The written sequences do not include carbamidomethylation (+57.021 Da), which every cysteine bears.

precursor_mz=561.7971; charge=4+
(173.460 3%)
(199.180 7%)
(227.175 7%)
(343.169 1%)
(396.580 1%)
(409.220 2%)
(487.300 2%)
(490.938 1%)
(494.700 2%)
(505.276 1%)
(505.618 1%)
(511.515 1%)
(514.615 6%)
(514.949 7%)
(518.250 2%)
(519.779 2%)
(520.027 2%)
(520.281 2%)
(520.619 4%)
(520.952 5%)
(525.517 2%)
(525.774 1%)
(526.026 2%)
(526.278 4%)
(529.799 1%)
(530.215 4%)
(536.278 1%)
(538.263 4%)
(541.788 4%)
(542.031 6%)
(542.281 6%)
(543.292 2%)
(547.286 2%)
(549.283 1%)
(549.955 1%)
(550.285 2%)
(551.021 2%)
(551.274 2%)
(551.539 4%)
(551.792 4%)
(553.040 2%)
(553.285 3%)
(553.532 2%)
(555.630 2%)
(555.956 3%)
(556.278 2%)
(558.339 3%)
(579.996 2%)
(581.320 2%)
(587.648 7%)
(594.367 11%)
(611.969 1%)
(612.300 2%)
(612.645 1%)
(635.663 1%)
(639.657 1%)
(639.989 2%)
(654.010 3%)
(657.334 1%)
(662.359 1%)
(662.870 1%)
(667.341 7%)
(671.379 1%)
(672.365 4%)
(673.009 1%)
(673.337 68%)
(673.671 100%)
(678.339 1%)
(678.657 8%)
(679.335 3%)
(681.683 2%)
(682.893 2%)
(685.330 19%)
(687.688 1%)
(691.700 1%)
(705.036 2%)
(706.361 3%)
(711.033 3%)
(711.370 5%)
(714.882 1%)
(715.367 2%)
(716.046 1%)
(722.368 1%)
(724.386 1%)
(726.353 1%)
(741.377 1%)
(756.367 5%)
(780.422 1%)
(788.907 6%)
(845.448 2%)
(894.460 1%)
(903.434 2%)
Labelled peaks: a2 at 199.180; b2 at 227.175; y5^2+ at 343.169; y3 at 409.220; b14^3+ at 520.619; b14^3+ iso1 at 520.952; y4 at 538.263; y16^3+ at 639.657; y16^3+ iso1 at 639.989; b12^2+ at 671.379; y17^3+ at 673.337; y17^3+ iso1 at 673.671; y11-NH3^2+ at 678.339; y5 at 685.330; y18^3+ at 711.033; y18^3+ iso1 at 711.370; y6 at 756.367; b14^2+ at 780.422; b15-NH3^2+ at 845.448; y15^2+ at 894.460; y7 at 903.434
Candidate: LITEEASKRIAEFAFEYAR (0.99)
PTMs: none; Molecular formula: C102H158N26O31; Precursor error: +0.3 ppm; Intensity explained: 57%; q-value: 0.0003; Species: Mus musculus; Residues the ladder does not order: E5-E12, Y17-R19

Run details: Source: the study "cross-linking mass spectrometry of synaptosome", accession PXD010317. Biological source: Mus musculus. Conditions of this sample: run type: fraction series; strain: C57BL/6; material: hippocampus; extract: synaptosome fraction; treatment: DSSO cross-linking; fraction: SCX fraction 18. Protease for the digest: trypsin. Tandem mass spectra were obtained on LTQ Orbitrap Elite by means of CID fragmentation.